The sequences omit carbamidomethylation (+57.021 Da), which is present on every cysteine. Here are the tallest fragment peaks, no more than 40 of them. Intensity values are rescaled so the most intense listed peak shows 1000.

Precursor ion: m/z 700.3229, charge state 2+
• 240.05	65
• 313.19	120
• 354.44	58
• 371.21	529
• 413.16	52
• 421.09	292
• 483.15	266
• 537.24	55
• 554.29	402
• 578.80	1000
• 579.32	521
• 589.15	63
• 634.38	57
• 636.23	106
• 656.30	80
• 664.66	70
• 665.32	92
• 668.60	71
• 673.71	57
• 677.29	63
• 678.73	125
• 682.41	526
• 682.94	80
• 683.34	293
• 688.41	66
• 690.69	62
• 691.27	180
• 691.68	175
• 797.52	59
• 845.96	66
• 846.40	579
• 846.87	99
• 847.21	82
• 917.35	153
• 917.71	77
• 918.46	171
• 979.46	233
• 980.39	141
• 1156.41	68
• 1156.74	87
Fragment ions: 313.19 [a3], 483.15 [b5], 537.24 [b6-NH3], 554.29 [b6], 578.80 [y12²⁺], 691.27 [parent-H2O²⁺], 846.40 [y8], 917.35 [y9], 1156.74 [y12]
Plausible peptides:
- NEPAAAPSESAEAR (0.60)
Neutral mass: 1398.631 Da

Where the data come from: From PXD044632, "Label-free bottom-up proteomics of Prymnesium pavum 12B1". Sample: Prymnesium parvum. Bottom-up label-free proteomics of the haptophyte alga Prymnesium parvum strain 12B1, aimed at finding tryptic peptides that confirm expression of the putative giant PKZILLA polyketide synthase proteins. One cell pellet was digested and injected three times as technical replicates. Recorded for this sample: strain: 12B1; material: lyophilized cell pellet; extract: tryptic peptides (urea/SDS lysate). Proteins were cut into peptides with trypsin. Peptides were fragmented with CID and the spectra were recorded on Orbitrap Fusion. Fragment masses are of low resolution, good to about 0.5 m/z.